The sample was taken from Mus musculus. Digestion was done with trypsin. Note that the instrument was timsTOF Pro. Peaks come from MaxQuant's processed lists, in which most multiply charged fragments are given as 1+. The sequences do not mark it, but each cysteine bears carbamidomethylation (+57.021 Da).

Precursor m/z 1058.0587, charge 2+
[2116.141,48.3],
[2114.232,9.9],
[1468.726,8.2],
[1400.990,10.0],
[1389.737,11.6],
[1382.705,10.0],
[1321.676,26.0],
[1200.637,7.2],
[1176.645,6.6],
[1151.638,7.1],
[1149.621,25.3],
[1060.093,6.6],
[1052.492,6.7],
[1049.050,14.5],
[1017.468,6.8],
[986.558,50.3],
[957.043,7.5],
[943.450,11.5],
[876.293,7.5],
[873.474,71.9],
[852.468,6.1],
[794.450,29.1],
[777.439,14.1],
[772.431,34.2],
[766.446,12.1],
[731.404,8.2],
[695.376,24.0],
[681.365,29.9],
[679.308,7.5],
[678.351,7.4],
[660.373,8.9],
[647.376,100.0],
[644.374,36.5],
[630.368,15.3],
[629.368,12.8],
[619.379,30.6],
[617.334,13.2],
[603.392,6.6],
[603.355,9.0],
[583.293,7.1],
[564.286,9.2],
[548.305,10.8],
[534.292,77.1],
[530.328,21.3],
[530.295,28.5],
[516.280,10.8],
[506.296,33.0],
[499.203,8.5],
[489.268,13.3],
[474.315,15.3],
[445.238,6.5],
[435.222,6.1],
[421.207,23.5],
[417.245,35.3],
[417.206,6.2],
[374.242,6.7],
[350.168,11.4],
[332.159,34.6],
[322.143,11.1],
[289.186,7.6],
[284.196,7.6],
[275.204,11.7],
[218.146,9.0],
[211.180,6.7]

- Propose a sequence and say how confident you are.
  VSYALLFGDYLTQNIQAAK
Assignment confidence: 99%
Close rivals: -

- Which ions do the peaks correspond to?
  y(2) 218.146, y(3) 289.186, b(3)-H2O 332.159, b(3) 350.168, internal-LLF 374.242, y(4) 417.245, b(4) 421.207, internal-SYAL 435.222, a(5) 506.296, b(5)-H2O 516.280, y(5) 530.328, b(5) 534.292, a(6) 619.379, b(6)-H2O 629.368, y(6) 644.374, b(6) 647.376, a(7) 766.446, y(7) 772.431, b(7) 794.450, y(8) 873.474, y(9) 986.558, precursor-H2O 2+ 1049.050, y(10) 1149.621, y(12) 1321.676, y(13) 1468.726

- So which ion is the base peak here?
  m/z 647.376 is b(6): the first 6 residues (VSYALL), charge 1+.

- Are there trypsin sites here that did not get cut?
  Zero missed sites.

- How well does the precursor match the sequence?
  The computed m/z is 1058.0597; the error is therefore -0.9 ppm.

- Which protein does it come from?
  Protein sel-1 homolog 1 (Sel1l, Q9Z2G6), residues 221 to 239.